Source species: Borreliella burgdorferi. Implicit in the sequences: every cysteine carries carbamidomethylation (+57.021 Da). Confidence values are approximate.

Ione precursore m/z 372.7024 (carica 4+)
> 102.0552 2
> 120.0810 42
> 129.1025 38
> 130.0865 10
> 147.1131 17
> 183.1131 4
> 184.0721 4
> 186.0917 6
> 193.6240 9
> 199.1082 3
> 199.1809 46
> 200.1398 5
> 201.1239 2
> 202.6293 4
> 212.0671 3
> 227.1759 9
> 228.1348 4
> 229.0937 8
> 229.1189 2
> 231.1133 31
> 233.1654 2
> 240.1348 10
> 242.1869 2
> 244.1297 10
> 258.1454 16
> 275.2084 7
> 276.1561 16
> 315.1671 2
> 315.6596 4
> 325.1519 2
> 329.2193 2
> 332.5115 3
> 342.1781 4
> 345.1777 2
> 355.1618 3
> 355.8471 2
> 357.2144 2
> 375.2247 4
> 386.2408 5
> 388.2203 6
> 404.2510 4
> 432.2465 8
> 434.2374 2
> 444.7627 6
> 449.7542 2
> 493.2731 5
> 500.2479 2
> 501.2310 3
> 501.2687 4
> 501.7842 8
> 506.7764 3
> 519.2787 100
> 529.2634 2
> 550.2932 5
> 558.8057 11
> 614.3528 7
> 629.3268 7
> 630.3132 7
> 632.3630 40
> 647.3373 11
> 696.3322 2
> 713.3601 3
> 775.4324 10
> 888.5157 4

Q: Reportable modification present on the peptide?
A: Yes, it is modified: cyclisation to pyroglutamate on the N-terminus.

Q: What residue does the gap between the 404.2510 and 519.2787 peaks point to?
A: The distance between the peaks is 115.0277, which fits the residue mass of aspartate (D), 115.0269.

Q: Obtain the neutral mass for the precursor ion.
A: 1486.780 Da, i.e. (m/z − 1.00728) × 4.

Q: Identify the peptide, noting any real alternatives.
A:
#1 [-18.0106]-EFINNLKQDEKK (prob. 99%)

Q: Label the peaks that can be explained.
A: [(147.1131, "y1"), (275.2084, "y2"), (404.2510, "y3"), (202.6293, "y3 2+"), (519.2787, "y4"), (647.3373, "y5"), (775.4324, "y6"), (388.2203, "y6 2+"), (888.5157, "y7"), (444.7627, "y7 2+"), (501.7842, "y8 2+"), (558.8057, "y9 2+"), (713.3601, "b6"), (129.1025, "y1-H2O"), (130.0865, "y1-NH3"), (386.2408, "y3-H2O"), (193.6240, "y3-H2O 2+"), (501.2687, "y4-H2O"), (629.3268, "y5-H2O"), (630.3132, "y5-NH3"), (315.1671, "y5-H2O 2+"), (315.6596, "y5-NH3 2+"), (493.2731, "y8-NH3 2+"), (550.2932, "y9-NH3 2+"), (696.3322, "b6-NH3"), (231.1133, "a2"), (200.1398, "IN-CO internal"), (228.1348, "IN internal"), (229.0937, "NN internal"), (240.1348, "EK-H2O internal"), (242.1869, "LK internal"), (258.1454, "EK internal"), (342.1781, "INN internal"), (501.2310, "KQDE internal"), (102.0552, "immonium E"), (120.0810, "immonium F")]